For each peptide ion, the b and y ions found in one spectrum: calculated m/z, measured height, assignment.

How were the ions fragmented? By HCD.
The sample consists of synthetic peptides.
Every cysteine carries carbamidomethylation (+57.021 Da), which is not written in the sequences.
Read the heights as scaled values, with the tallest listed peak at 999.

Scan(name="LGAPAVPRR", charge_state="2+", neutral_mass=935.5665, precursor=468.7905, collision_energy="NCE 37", mz_values=[171.11,175.12,242.15,299.69,348.22,383.74,410.24,412.25,428.27,527.34,598.38,695.43,823.49], intensity_values=[609,919,90,40,999,260,40,210,300,80,130,230,130], ann=["b2","y1","b3","y5 2+","y6 2+","y7 2+","b5","y8 2+","y3","y4","y5","y6","y8"])

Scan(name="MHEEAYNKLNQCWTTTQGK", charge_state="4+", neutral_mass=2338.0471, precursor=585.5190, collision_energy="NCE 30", mz_values=[147.11,204.13,269.11,332.19,398.15,433.24,453.54,527.19,534.29,558.76,598.23,615.78,635.34,679.81,759.83,821.42,875.34,981.45,1116.51], intensity_values=[40,130,509,160,200,330,100,130,659,90,360,170,999,170,220,350,140,40,30], ann=["y1","y2","b2","y3","b3","y4","b11 3+","b4","y5","b9 2+","b5","b10 2+","y6","b11 2+","b12 2+","y7","b7","y8","b9"])

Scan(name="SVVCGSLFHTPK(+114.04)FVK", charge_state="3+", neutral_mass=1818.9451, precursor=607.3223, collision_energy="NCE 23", mz_values=[147.11,187.11,286.18,446.21,659.37,687.88,732.44,767.90,817.43,833.49,970.55], intensity_values=[10,270,80,20,30,250,20,599,999,10,20], ann=["y1","b2","b3","b4","y10 2+","y11 2+","y5","y12 2+","y13 2+","y6","y7"])

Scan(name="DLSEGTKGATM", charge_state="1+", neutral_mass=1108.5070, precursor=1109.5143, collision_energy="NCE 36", mz_values=[229.12,251.11,316.15,445.19,502.21,507.26,603.26,608.31,665.33,731.36,788.38,794.37,859.42,881.40,960.46,994.49], intensity_values=[330,70,260,90,200,999,210,260,420,70,629,100,470,200,120,100], ann=["b2","y2","b3","b4","b5","y5","b6","y6","y7","b7","b8","y8","b9","y9","b10","y10"])

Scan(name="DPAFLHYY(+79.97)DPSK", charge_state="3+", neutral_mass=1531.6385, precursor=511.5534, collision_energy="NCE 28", mz_values=[147.11,213.09,234.14,284.12,331.20,426.66,431.19,446.22,495.19,544.22,551.73,625.27,660.79,689.25,709.31,852.32,989.38,1087.43,1102.46], intensity_values=[210,200,90,210,999,50,30,30,509,340,300,290,889,150,90,390,130,50,30], ann=["y1","b2","y2","b3","y3","y6 2+","b4","y4","y7 2+","b8 2+","y8 2+","y9 2+","y10 2+","y5","y11 2+","y6","y7","b8","y8"])